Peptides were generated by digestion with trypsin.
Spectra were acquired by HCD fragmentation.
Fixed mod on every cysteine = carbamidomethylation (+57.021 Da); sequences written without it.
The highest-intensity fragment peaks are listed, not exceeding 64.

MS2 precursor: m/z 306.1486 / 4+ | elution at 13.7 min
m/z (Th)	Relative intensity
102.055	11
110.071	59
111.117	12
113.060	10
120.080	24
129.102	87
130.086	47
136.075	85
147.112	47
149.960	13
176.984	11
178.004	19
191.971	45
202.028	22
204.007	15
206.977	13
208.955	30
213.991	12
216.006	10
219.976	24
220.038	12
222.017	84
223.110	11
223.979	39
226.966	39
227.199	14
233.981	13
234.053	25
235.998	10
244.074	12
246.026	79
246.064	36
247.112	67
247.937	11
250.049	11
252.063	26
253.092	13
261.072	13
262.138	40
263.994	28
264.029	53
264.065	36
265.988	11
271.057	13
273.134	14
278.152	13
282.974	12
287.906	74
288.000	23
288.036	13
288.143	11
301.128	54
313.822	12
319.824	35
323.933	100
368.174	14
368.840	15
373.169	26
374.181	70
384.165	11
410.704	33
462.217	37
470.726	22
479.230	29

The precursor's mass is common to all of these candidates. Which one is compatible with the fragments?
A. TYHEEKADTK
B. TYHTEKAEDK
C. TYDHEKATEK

The answer is B.

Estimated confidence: 99%
Assigned peaks: 102.055 E immonium, 110.071 H immonium, 129.102 y1-H2O, 130.086 y1-NH3, 136.075 Y immonium, 147.112 y1, 262.138 y2, 319.824 y8^3, 373.169 y3-H2O, 374.181 y9^3, 384.165 b3-H2O, 410.704 y7^2, 462.217 y4, 470.726 y8-NH3^2, 479.230 y8^2